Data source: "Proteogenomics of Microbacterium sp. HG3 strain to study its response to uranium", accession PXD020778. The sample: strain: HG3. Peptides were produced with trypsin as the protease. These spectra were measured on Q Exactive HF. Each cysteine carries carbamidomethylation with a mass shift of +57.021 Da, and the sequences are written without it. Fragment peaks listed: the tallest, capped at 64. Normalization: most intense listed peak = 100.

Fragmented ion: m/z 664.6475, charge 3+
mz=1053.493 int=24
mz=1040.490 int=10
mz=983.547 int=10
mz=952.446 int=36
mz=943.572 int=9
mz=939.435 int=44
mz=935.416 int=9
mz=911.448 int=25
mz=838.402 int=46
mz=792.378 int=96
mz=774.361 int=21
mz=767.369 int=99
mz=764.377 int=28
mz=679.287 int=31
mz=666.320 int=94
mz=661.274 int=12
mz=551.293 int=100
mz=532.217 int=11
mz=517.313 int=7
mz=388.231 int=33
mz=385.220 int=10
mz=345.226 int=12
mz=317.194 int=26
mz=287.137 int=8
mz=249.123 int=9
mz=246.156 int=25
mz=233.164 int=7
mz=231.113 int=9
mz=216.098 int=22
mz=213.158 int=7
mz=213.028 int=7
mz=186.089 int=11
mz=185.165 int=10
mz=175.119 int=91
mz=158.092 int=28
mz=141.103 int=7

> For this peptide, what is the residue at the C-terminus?
The residue is arginine (R).

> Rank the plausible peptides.
EMRDFLFTNATDYAAAR, probability 99%

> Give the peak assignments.
158.09: y1-17
175.12: y1
186.09: int(NA)
216.10: int(TN)
231.11: int(FT-18)
246.16: y2
249.12: int(FT)
287.14: int(TNA)
317.19: y3
388.23: y4
532.22: b4
551.29: y5
661.27: b5-18
666.32: y6
679.29: b5
764.38: a6
767.37: y7
774.36: b6-18
792.38: b6
838.40: y8
911.45: a7
935.42: y9-17
939.44: b7
952.45: y9
1040.49: b8
1053.49: y10

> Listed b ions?
b4, b5, b6, b7 and b8.

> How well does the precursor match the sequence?
Taking 664.6475 as the calculated m/z, the error equals 0.0 ppm.

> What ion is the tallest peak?
The ion observed at m/z 551.293 is y5. It represents the last 5 residues (YAAAR), charge 1+.

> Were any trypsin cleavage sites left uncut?
Cleavage did not occur after R3; the total is 1.